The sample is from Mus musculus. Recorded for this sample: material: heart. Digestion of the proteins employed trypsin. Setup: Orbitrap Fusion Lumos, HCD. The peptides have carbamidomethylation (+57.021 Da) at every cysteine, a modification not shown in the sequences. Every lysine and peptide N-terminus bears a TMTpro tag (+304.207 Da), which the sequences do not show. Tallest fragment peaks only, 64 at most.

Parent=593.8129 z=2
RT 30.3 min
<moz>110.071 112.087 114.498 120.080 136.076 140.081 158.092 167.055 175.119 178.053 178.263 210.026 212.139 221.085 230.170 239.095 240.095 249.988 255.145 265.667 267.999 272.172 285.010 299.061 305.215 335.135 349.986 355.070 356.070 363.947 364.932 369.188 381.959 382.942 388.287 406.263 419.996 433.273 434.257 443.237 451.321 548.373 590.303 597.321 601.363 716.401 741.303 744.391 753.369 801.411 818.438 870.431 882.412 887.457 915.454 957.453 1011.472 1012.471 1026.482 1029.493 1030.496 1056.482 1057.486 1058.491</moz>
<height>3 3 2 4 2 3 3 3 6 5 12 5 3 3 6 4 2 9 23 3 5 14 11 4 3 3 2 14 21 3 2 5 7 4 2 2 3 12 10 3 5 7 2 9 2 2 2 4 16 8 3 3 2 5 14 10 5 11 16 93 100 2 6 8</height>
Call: EYFGNPR, probability 0.99
Chemical formula: C48[13C]7H80N12[15N]2O15
Calculated monoisotopic mass: 1185.6103 Da
Precursor mass error: +0.8 ppm
Backbone bonds with an ion: 6 of 6
Protein: Integrin beta-5 (Itgb5, O70309)
Location: 52-58
Precursor neutral mass: 1185.611 Da
Order not fixed by the main ion series: none
Ion assignments: 255.145 -> y2-17, 753.369 -> y6, 272.172 -> y2, 915.454 -> b5, 434.257 -> b1, 597.321 -> b2, 801.411 -> b4, 175.119 -> y1, 887.457 -> a5, 369.188 -> y3-17, 744.391 -> b3, 120.080 -> imm(F), 158.092 -> y1-17, 443.237 -> y4, 305.215 -> whole tag, 112.087 -> imm(R-17), 590.303 -> y5, 406.263 -> a1, 136.076 -> imm(Y), 716.401 -> a3